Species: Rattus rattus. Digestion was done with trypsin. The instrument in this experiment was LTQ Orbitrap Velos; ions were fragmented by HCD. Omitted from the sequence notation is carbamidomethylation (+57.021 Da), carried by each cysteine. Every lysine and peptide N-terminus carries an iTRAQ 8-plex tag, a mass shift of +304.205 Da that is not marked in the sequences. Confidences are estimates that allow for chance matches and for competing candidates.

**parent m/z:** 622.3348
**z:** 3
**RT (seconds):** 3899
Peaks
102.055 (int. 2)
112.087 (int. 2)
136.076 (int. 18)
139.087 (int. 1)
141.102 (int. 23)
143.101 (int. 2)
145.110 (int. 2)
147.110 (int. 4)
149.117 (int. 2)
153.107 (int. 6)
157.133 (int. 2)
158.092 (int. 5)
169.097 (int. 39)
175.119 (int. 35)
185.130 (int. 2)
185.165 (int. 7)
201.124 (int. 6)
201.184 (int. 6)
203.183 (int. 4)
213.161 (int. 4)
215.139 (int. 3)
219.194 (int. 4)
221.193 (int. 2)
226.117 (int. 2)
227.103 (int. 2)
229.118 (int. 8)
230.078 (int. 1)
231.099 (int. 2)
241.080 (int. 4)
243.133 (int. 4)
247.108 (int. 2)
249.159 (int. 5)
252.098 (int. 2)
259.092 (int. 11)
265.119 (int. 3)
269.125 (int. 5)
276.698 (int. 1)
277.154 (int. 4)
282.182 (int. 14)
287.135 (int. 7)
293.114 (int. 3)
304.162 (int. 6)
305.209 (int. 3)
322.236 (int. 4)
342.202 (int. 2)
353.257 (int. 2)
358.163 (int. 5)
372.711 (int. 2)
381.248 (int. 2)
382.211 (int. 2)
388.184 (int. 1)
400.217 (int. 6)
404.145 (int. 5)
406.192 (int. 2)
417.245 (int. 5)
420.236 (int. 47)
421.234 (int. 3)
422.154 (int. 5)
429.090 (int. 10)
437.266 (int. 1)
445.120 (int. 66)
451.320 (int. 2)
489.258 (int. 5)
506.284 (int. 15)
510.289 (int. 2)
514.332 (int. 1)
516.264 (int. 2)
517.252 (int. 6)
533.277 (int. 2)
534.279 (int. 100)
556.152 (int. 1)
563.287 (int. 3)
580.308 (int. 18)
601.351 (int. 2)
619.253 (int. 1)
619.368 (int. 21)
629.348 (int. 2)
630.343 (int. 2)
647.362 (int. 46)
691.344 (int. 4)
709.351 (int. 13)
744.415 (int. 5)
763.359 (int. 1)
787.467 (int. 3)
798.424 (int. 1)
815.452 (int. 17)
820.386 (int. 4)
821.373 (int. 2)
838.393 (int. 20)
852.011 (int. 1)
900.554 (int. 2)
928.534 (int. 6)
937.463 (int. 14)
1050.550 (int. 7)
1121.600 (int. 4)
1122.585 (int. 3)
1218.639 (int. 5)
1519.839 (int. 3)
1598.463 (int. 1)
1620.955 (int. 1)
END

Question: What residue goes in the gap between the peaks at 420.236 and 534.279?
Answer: The two peaks differ by 114.043; this matches asparagine (N), residue mass 114.043.

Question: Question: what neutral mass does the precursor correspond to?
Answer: 1863.983 Da, found by subtracting 1.00728 from the m/z and multiplying the difference by 3.

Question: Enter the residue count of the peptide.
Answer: 13 residues long.

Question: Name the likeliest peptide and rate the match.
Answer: DNIPALVEEYLER (very high, 99%)

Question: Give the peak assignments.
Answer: 534.279 (b2+), 420.236 (b1+), 647.362 (b3+), 169.097 (int(PA)), 175.119 (y1+), 141.102 (int(PA-CO)), 619.368 (a3+), 838.393 (y6+), 580.308 (y4+), 136.076 (imm. Y), 815.452 (b5+), 506.284 (a2+), 282.182 (int(IPA)), 937.463 (y7+), 709.351 (y5+), 259.092 (int(EE)), 229.118 (int(VE)), 185.165 (int(LV-CO)), 287.135 (y2-NH3+), 1050.550 (y8+), 201.124 (int(VE-CO)), 304.162 (y2+), 517.252 (b2-NH3+), 928.534 (b6+), 400.217 (y3-NH3+), 422.154 (int(EEY)), 158.092 (y1-NH3+), 417.245 (y3+), 249.159 (int(YL-CO)), 744.415 (b4+), 1218.639 (y10+), 404.145 (int(EEY-H2O)), 358.163 (int(VEE)), 820.386 (y6-H2O+), 277.154 (int(YL)), 241.080 (int(EE-H2O)), 243.133 (int(LE)), 691.344 (y5-H2O+), 1121.600 (y9+), 213.161 (int(LV)), 265.119 (int(EY-CO)), 293.114 (int(EY)), 1122.585 (y9+ iso1), 421.234 (b1+ iso1), 787.467 (a5+), 215.139 (int(LE-CO)), 305.209 (cleaved tag), 563.287 (y4-NH3+), 629.348 (b3-H2O+), 185.130 (int(AL)), 102.055 (imm. E), 112.087 (imm. R-NH3), 381.248 (int(PALV)), 231.099 (int(EE-CO)), 516.264 (b2-H2O+), 157.133 (int(AL-CO)), 406.192 (int(EYL)), 900.554 (a6+), 342.202 (int(LVE)), 630.343 (b3-NH3+), 821.373 (y6-NH3+), 510.289 (int(PALVE)), 798.424 (b5-NH3+), 388.184 (int(EYL-H2O))